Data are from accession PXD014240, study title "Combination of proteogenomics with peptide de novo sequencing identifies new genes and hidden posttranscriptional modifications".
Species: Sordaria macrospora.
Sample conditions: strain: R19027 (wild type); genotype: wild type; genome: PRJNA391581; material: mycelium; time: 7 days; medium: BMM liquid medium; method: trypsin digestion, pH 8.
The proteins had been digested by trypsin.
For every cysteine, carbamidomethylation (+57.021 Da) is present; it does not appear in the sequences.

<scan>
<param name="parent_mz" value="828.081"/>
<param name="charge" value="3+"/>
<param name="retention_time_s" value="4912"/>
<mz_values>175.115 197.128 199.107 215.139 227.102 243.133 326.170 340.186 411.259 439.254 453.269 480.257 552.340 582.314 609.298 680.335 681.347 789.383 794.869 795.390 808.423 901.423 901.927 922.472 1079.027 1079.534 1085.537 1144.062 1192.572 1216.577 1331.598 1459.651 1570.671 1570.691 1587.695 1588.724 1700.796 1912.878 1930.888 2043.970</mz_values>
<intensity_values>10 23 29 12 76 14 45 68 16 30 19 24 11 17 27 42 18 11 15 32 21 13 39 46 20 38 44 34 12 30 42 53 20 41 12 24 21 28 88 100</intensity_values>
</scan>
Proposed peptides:
  VPELLETIQQDMYNKAEASFR [99%]
Elemental formula: C109H172N28O36S | Cleavages seen: 16 of 20 | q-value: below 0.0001 | Species: Sordaria macrospora | Observed mass: 2481.221 Da | Order taken from the database: V1-P2, A18-R21
Interpreted peaks: 480.257 -> y4+ | 609.298 -> y5+ | 680.335 -> y6+ | 808.423 -> y7+ | 922.472 -> y8+ | 1085.537 -> y9+ | 1216.577 -> y10+ | 1331.598 -> y11+ | 1459.651 -> y12+ | 1587.695 -> y13+ | 1700.796 -> y14+ | 901.423 -> y15++ | 1930.888 -> y16+ | 2043.970 -> y17+ | 1079.027 -> y18++ | 197.128 -> b2+ | 326.170 -> b3+ | 439.254 -> b4+ | 552.340 -> b5+ | 1570.691 -> y13-NH3+ | 1912.878 -> y16-H2O+ | 411.259 -> a4+ | 199.107 -> internal PE-CO | 215.139 -> internal TI | 227.102 -> internal PE | 243.133 -> internal EL | 340.186 -> internal PEL | 453.269 -> internal PELL | 582.314 -> internal PELLE | 1079.534 -> y18++ iso1